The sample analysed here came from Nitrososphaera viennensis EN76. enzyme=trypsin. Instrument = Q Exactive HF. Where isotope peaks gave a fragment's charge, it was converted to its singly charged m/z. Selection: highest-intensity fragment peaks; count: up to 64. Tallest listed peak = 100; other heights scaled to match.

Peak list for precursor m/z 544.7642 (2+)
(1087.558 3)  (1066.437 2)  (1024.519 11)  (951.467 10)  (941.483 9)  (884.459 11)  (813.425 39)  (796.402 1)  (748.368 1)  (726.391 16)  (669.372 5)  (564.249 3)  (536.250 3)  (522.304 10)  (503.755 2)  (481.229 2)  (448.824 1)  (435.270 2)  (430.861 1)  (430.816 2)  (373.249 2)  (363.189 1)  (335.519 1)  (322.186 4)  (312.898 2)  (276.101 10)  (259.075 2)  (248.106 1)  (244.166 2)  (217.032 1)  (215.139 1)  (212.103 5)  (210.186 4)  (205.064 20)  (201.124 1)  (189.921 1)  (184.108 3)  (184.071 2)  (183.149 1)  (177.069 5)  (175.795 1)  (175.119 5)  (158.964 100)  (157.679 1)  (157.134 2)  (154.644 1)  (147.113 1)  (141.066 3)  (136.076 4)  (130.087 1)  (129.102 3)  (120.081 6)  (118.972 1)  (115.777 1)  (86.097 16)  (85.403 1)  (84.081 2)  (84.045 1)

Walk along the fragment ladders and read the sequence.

The precursor has m/z 544.7642 and charge 2+, which gives a neutral mass of 1087.514 Da.

Reading the y ions from the C-terminus, with water plus a proton (19.018) as the start:
y1 175.119: +156.101 = R
y2 322.186: +147.067 = F
y3 435.270: +113.084 = L/I
y4 522.304: +87.034 = S
y5 669.372: +147.068 = F
y6 726.391: +57.019 = G
y7 813.425: +87.034 = S
y8 884.459: +71.034 = A
y9 941.483: +57.024 = G
From the last y ion to the intact peptide (MH+): 147.04 = M(+15.99)

We read the b series from the N-terminus, starting from a proton (1.007):
b2 205.064: +204.057 = a gap (could be C + T, or G + M(+15.99), in either order)
b3 276.101: +71.037 = A

Record: peptide M[Oxidation]GASGFSLFR, matched; mass 1087.512 Da, calculated. Note that the steps do not separate L from I.

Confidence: very high
Assigned peaks:
813.425 → y7
205.064 → b2
86.097 → Imm-L/I
726.391 → y6
884.459 → y8
276.101 → b3
522.304 → y4
941.483 → y9
120.081 → Imm-F
177.069 → a2
175.119 → y1
669.372 → y5
212.103 → b3-64
322.186 → y2
536.250 → precursor-17^2+
141.066 → b2-64
435.270 → y3
201.124 → int. SL
248.106 → a3
796.402 → y7-17